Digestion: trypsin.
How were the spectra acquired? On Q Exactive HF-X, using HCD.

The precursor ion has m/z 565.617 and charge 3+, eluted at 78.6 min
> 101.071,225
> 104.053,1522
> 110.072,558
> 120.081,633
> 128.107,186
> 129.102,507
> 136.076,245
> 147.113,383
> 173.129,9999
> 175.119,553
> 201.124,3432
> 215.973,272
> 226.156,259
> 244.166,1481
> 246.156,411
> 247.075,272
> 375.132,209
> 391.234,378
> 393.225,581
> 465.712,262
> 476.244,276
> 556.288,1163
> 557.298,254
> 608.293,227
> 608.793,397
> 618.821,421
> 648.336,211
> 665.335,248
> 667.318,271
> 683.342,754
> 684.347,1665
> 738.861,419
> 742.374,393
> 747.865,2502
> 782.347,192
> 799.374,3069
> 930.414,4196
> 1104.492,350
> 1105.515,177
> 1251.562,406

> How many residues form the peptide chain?
Residues: 14.

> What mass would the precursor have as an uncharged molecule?
Mass (neutral) 1693.829 Da, computed as (m/z − 1.00728) × 3.

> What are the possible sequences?
SLEEGRDFIQEFPK [confident]

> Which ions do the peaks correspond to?
a2 at 173.129 | b2 at 201.124 | y12²⁺ at 747.865 | y2 at 244.166 | y11²⁺ at 683.342 | Imm-F at 120.081 | y1-H2O at 129.102 | y10²⁺ at 618.821 | y12-H2O²⁺ at 738.861 | y1 at 147.113 | y3 at 391.234 | y2-H2O at 226.156 | Imm-Q at 101.071 | y5 at 648.336
Probably mixed in: SLMDQYFAR (2+, m/z 565.77): y1 at 175.119 | y2 at 246.156 | y3 at 393.225 | y4 at 556.288 | y5 at 684.347 | y6 at 799.374 | y7 at 930.414